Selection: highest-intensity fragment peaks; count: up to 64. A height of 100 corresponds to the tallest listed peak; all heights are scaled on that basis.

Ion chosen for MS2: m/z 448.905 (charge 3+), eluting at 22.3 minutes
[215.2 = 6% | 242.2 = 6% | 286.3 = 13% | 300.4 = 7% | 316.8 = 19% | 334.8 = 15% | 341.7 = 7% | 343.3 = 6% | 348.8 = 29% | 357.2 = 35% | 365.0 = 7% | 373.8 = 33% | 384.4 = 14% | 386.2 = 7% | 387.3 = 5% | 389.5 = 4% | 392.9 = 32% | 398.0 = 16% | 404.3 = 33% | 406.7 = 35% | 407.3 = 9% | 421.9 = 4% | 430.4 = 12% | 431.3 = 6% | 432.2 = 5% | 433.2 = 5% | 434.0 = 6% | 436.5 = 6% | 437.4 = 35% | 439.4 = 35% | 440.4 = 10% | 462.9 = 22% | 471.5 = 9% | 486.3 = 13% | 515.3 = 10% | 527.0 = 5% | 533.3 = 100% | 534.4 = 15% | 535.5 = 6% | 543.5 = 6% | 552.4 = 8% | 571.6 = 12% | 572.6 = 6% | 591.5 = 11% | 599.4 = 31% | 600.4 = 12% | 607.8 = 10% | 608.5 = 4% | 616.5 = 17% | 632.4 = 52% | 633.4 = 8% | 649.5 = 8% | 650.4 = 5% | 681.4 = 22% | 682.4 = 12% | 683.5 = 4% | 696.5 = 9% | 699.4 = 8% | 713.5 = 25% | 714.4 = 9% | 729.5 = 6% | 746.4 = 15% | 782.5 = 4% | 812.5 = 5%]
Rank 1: LKEDINVEQEK
Estimated confidence: 99%
Alternatives: none
Modifications: none
Chemical formula: C57H97N15O22
Calculated mass: 1343.6933 Da
Bonds covered: 7 of 10
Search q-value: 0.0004
Precursor neutral mass: 1343.693 Da
Residues whose order the peaks leave open: E3-D4, Q9-K11
Fragment ions: 404.3 is y3 | 533.3 is y4 | 632.4 is y5 | 316.8 is y5++ | 746.4 is y6 | 373.8 is y6++ | 430.4 is y7++ | 552.4 is y9++ | 616.5 is y10++ | 242.2 is b2 | 486.3 is b4 | 599.4 is b5 | 300.4 is b5++ | 713.5 is b6 | 357.2 is b6++ | 812.5 is b7 | 406.7 is b7++ | 471.5 is b8++ | 386.2 is y3-H2O | 515.3 is y4-H2O | 398.0 is b7-H2O++ | 343.3 is a3 | 534.4 is y4 M+1 | 600.4 is b5 M+1 | 633.4 is y5 M+1 | 714.4 is b6 M+1

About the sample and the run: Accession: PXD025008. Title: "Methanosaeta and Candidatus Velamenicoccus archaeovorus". Sample details: run type: fraction series; organism: Methanosaeta and Candidatus Velamenicoccus archaeovorus (enrichment culture); material: cells; medium: methanogenic medium with limonene as carbon source; fraction: gel slice 10. The peptides come from proteins digested with trypsin. How were the spectra acquired? On LTQ Orbitrap Velos, using CID. Fragment tolerance: 0.5 m/z.